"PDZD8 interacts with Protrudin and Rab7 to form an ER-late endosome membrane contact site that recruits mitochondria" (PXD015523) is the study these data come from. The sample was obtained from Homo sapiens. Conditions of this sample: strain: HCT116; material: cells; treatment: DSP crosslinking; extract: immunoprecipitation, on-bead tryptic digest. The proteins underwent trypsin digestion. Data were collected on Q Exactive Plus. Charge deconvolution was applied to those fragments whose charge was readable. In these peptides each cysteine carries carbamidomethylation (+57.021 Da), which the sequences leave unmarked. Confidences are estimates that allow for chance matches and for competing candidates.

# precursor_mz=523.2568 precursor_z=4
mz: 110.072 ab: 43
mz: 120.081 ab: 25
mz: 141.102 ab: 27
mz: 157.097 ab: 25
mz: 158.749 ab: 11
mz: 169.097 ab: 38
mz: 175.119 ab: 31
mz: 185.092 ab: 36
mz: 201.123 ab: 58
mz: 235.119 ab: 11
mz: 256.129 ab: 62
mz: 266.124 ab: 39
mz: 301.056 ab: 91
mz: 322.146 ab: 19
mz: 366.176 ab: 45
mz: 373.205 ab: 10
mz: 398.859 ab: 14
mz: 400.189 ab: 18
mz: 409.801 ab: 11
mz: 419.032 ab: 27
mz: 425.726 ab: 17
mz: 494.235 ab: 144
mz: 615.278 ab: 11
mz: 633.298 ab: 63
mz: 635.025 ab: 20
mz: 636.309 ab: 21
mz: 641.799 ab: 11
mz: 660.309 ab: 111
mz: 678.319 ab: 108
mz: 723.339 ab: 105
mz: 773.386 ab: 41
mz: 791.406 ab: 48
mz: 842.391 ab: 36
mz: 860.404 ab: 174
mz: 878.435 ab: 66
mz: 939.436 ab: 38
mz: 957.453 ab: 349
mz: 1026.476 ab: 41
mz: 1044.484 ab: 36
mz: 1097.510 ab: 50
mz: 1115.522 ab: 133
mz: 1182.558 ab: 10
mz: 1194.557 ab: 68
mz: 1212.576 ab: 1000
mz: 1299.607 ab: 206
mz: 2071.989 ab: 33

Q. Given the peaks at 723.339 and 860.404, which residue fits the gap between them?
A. The gap is 137.065, which matches histidine (H), residue mass 137.059.

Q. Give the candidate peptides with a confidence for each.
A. DLHQPSLSPASPHSQGFER
ID confidence: high

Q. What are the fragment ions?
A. {"imm. H": 110.072, "imm. F": 120.081, "internal-PA-28": 141.102, "internal-PS-28": 157.097, "internal-PA": 169.097, "y1": 175.119, "internal-PS": 185.092, "a2": 201.123, "internal-PH": 235.119, "internal-SPA": 256.129, "internal-HQ": 266.124, "b3": 366.176, "b4": 494.235, "y5": 636.309, "y12-17(2+)": 641.799, "b6-18": 660.309, "b6": 678.319, "y6": 723.339, "b7-18": 773.386, "b7": 791.406, "y7-18": 842.391, "y7": 860.404, "b8": 878.435, "y8-18": 939.436, "y8": 957.453, "y9-18": 1026.476, "y9": 1044.484, "y10-18": 1097.510, "y10": 1115.522, "y11-18": 1194.557, "y11": 1212.576, "y12": 1299.607}

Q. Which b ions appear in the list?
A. b3, b4, b6, b7 and b8.

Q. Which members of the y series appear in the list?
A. y1, y5, y6, y7, y8, y9, y10, y11 and y12.